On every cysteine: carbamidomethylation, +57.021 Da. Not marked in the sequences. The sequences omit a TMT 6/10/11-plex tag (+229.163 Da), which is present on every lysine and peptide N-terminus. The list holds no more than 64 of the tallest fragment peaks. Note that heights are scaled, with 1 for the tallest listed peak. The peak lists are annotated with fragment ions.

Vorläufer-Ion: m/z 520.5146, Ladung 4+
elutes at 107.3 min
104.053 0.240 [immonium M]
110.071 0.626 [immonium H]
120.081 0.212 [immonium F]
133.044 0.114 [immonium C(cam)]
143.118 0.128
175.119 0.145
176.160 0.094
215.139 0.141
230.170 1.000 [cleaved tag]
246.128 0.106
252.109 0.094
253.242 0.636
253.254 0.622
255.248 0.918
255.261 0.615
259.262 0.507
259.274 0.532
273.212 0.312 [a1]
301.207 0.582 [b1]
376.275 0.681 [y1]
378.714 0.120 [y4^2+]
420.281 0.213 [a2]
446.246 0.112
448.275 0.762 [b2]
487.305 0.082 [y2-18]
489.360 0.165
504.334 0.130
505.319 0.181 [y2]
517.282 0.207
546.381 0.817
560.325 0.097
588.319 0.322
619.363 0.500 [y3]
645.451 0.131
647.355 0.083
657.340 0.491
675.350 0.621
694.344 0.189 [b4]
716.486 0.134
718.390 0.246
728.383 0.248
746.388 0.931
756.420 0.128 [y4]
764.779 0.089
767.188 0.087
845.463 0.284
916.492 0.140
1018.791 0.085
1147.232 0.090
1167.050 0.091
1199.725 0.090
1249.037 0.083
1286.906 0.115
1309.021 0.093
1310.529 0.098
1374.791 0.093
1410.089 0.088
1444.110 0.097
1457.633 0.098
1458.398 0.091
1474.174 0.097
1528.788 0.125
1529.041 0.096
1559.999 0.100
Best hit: AFMDNCLEIHNEK
How sure: 0.99
PTMs: only the fixed ones; Calculated monoisotopic mass: 2078.0331 Da; Bonds covered: 7 of 12; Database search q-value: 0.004; Protein: Long-chain-acyl-CoA dehydrogenase (MGAL_10B011038, A0A8B6FHR5); Location: 412-424
Likely interfering peptide: DTAASAVAVGLK (3+), giving b2 446.246, y2 489.360, b3 517.282, y3 546.381, b4 588.319, y4 645.451, b5 675.350, y5 716.486, b6 746.388, b8 916.492

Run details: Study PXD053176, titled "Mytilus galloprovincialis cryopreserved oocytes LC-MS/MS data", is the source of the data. Derived from Mytilus galloprovincialis. Recorded for this sample: material: oocytes; multiplexed conditions: seawater control, DMSO 1.5 M, ethylene glycol 1.5 M, each cryoprotectant with flash freezing or monitored slow freezing; fraction: 4. Cleaved with trypsin. The experiment used LTQ Orbitrap Elite as its mass spectrometer.